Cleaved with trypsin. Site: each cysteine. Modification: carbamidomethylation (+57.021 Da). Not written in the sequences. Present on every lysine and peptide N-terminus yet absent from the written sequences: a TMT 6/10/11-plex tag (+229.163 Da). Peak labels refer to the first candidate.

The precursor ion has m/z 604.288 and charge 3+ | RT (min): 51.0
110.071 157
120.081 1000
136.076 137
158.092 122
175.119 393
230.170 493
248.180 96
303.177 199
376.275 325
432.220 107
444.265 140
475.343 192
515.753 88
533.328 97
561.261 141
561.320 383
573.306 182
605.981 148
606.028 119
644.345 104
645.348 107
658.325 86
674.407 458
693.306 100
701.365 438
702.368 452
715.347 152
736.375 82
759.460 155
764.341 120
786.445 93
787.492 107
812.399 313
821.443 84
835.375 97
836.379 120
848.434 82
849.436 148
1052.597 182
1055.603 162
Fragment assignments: F immonium = 120.081; y1-NH3+ = 158.092; y1+ = 175.119; cleaved tag = 230.170; y2+ = 303.177; y3+ = 432.220; b2+ = 444.265; y4+ = 561.261; b3+ = 573.306; b4+ = 644.345; b5+ = 701.365; b6+ = 848.434
Best hit: VDEAGFEAAMEEQR (confidence 99%)
Modified residues: only the fixed ones | Bonds covered: 9 of 13 | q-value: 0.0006 | Precursor neutral mass: 1809.842 Da